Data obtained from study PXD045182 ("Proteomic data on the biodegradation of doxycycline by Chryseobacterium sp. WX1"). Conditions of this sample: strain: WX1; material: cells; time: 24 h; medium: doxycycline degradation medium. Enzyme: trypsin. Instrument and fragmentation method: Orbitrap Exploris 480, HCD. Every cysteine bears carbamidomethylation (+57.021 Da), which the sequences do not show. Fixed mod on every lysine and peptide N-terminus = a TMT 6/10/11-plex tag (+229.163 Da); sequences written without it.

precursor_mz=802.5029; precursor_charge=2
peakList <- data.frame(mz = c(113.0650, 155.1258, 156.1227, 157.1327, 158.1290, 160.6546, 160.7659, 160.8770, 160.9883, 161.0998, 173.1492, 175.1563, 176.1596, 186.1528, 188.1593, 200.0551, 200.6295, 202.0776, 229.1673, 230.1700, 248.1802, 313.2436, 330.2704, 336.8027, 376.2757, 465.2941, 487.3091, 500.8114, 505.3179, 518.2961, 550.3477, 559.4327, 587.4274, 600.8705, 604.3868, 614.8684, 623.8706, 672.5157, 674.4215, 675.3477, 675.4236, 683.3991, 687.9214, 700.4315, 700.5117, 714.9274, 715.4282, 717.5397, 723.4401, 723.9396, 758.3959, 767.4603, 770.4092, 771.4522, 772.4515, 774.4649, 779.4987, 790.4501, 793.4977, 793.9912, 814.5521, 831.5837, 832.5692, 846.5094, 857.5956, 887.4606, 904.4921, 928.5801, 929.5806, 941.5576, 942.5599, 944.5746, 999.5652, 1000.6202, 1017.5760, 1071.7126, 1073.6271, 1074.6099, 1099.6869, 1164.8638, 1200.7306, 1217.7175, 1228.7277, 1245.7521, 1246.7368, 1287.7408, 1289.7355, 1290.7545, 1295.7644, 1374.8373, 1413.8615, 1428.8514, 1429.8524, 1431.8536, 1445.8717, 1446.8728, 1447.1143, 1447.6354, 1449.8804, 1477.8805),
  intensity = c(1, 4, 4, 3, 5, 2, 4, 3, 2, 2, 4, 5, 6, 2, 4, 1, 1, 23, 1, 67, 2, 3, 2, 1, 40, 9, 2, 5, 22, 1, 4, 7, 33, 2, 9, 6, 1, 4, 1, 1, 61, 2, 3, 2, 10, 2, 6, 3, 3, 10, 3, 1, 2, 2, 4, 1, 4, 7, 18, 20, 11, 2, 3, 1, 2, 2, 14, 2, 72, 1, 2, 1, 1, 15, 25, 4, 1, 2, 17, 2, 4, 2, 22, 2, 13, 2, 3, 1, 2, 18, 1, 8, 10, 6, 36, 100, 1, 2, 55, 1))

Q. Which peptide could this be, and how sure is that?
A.
  KLNDAVEK | almost certain

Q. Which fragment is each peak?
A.
b(4)	929.5806
cleaved tag	230.1700
y(4)	675.4236
y(1)	376.2757
b(1)	587.4274
y(7)	1017.5760
b(7)	1228.7277
y(2)	505.3179
parent-NH3 2+	793.9912
parent-H2O 2+	793.4977
b(6)	1099.6869
b(5)	1000.6202
y(6)	904.4921
b(3)	814.5521
b(2)	700.5117
y(3)	604.3868
b(4) 2+	465.2941
y(5)	790.4501
a(1)	559.4327
b(7) 2+	614.8684
b(5) 2+	500.8114
a(7)	1200.7306
b(6) 2+	550.3477
a(2)	672.5157
y(2)-H2O	487.3091
y(6)-NH3	887.4606
y(7)-H2O	999.5652

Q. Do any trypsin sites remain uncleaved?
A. Yes: after K1 (1 in all).

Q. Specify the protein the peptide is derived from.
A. OmpH family outer membrane protein (EG352_13220, A0A1Z3W5B4, Chryseobacterium indologenes), residues 123 to 130; number of other genes with the same peptide: 2.

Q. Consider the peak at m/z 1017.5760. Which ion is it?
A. The peak at m/z 1017.5760 is assigned to y(7), which represents the last 7 residues (LNDAVEK), charge 1+.

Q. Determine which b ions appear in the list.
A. b1, b2, b3, b4, b5, b6 and b7.